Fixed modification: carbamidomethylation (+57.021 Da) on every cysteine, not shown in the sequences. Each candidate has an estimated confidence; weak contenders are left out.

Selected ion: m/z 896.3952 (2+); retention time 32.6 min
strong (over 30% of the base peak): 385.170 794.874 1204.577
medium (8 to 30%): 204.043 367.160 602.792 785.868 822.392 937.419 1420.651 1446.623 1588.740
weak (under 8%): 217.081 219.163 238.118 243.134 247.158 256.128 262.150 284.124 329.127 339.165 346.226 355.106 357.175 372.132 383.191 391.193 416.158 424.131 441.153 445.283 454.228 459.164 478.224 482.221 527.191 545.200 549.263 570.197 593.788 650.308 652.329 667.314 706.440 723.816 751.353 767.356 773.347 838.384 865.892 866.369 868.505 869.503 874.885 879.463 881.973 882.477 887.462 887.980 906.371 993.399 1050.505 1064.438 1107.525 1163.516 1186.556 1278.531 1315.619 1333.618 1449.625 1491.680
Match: (carb)-CPASEPGLDATTASESR
P(correct): 0.99
Molecular formula: C70H114N22O31S
Precursor error: +1.0 ppm
Matched intensity: 76%
Stretches of unproven order: S16-R17
Ion assignments: {"b1": 204.043, "int. SE": 217.081, "int. PAS-H2O": 238.118, "int. PAS": 256.128, "y2": 262.150, "int. EPG": 284.124, "int. GLDA": 357.175, "b3": 372.132, "int. PGLD": 383.191, "int. PASE": 385.170, "y3": 391.193, "b4-H2O": 441.153, "int. PGLDA": 454.228, "b4": 459.164, "y4": 478.224, "int. PASEP": 482.221, "y5": 549.263, "b5-H2O": 570.197, "y12-H2O²⁺": 593.788, "y12²⁺": 602.792, "y6": 650.308, "y13²⁺": 667.314, "y7": 751.353, "y16-H2O²⁺": 785.868, "y16²⁺": 794.874, "y8": 822.392, "y9": 937.419, "y10": 1050.505, "y11": 1107.525, "y12-H2O": 1186.556, "y12": 1204.577, "y13-H2O": 1315.619, "y13": 1333.618, "y14": 1420.651, "y15": 1491.680, "y16": 1588.740}

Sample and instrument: The sample was obtained from Homo sapiens. Experimental condition: strain: BT-474; material: cultured breast cancer cells; extract: full proteome, hydrophilic strong anion exchange fractionation; fraction: 10. Cleavage enzyme: trypsin. Frag. method: HCD.